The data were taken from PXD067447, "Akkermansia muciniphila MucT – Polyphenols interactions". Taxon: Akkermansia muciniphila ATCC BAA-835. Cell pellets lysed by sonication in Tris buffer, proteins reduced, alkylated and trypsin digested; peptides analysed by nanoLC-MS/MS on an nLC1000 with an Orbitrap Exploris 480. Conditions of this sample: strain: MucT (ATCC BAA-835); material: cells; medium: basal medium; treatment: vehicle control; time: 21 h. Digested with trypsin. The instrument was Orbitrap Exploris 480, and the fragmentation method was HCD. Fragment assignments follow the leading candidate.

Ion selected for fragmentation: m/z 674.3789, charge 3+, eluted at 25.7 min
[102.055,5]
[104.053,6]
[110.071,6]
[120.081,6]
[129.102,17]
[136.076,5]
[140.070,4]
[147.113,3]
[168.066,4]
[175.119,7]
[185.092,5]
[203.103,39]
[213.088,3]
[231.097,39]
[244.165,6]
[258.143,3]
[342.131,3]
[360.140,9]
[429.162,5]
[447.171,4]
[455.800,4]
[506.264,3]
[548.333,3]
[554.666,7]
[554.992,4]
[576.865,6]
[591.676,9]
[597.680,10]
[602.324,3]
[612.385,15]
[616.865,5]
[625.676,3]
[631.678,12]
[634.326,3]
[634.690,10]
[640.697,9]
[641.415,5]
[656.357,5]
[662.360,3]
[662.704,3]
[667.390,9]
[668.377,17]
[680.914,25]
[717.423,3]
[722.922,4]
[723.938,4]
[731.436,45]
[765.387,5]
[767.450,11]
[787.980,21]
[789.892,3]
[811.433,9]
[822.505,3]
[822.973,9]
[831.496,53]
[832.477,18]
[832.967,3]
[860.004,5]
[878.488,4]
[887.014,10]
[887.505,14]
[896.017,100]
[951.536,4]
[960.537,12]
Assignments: {"y15 2+": 896.017, "y14 2+": 831.496, "y12 2+": 731.436, "b2": 231.097, "a2": 203.103, "y11 2+": 680.914, "y13 2+": 787.980, "p-H2O 3+": 668.377, "y1-H2O": 129.102, "y10 2+": 612.385, "y15-NH3 2+": 887.505, "y16 2+": 960.537, "y15-H2O 2+": 887.014, "y15 3+": 597.680, "y14-NH3 2+": 822.973, "y16 3+": 640.697, "b3": 360.140, "y14 3+": 554.666, "imm H": 110.071, "y9 2+": 576.865, "b4-H2O": 429.162, "y5": 641.415, "imm E": 102.055, "y12-NH3 2+": 722.922, "b4": 447.171, "y7 2+": 455.800, "y16-H2O 2+": 951.536, "b2-H2O": 213.088, "b11 2+": 634.326, "y1": 147.113, "b3-H2O": 342.131}
Interpretation: TEESLTHAIERIPQLRK
Probability correct: 99%
Modifications: none
Bonds covered: 12 of 16
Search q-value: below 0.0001
From protein: succinate dehydrogenase (Amuc_0985, B2UQS9)
Residues: 533-549
Protein's organism: Akkermansia muciniphila
Measured neutral mass: 2020.115 Da